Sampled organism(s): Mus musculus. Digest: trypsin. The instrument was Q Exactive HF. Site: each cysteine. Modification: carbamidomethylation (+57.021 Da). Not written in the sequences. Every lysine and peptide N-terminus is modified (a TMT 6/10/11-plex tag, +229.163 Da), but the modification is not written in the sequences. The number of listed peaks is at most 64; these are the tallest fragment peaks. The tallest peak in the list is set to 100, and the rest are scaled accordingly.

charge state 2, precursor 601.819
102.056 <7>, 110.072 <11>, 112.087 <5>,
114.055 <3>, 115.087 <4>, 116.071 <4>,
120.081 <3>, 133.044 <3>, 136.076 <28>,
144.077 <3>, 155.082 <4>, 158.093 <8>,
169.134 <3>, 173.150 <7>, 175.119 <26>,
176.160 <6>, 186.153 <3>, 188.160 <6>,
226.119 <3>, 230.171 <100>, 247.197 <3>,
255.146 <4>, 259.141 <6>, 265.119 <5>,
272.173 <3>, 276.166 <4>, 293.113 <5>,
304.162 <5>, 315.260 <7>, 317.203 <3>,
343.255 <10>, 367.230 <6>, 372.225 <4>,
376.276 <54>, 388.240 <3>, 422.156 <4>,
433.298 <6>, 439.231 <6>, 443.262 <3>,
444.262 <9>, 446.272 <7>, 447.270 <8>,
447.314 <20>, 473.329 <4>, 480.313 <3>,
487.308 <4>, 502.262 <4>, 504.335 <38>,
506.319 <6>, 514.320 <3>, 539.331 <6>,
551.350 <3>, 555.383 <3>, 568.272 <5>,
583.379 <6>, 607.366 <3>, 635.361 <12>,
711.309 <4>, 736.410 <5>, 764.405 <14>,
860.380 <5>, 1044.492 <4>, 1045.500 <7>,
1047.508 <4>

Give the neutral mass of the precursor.
The neutral mass is 1201.623 Da, from (m/z − 1.00728) × 2.

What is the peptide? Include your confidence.
LYEEYTR, probability 0.99

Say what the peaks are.
230.171,cleaved tag
136.076,immonium Y
175.119,y(1)
764.405,b(4)
635.361,b(3)
343.255,b(1)
158.093,y(1)-NH3
102.056,immonium E
315.260,a(1)
506.319,b(2)
439.231,y(3)
259.141,y(2)-NH3
568.272,y(4)
736.410,a(4)
112.087,immonium R-NH3
860.380,y(6)
422.156,internal-YEE
276.166,y(2)
607.366,a(3)